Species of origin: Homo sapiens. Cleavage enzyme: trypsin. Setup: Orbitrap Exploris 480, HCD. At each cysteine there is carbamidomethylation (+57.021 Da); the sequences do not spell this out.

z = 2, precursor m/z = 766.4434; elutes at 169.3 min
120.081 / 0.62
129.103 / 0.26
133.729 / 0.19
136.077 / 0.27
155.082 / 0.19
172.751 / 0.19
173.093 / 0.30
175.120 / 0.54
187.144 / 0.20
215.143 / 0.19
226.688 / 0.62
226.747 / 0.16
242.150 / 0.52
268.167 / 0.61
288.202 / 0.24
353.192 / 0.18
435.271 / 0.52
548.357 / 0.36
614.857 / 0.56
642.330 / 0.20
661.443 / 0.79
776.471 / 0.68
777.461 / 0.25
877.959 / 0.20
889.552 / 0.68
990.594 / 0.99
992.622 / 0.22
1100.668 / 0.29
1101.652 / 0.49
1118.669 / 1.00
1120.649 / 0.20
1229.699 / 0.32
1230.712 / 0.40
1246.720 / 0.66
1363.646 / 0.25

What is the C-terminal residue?
Arginine [R].

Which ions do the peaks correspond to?
1118.669 (y9) | 990.594 (y8) | 661.443 (y5) | 889.552 (y7) | 776.471 (y6) | 1246.720 (y10) | 120.081 (immonium F) | 268.167 (b3-H2O) | 614.857 (y10-H2O²⁺) | 175.120 (y1) | 435.271 (y3) | 242.150 (internal-IQ) | 1230.712 (y10-NH3 isotope) | 548.357 (y4) | 1229.699 (y10-NH3) | 173.093 (b2) | 288.202 (y2) | 155.082 (b2-H2O)

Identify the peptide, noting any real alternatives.
ATIQQTLDILFLR (prob. 99%)

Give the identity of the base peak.
The ion y9 gives the peak at m/z 1118.669; it corresponds to the last 9 residues (QTLDILFLR), charge 1+.

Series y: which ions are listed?
y1, y2, y3, y4, y5, y6, y7, y8, y9 and y10.

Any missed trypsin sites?
No missed cleavages.

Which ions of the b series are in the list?
b2.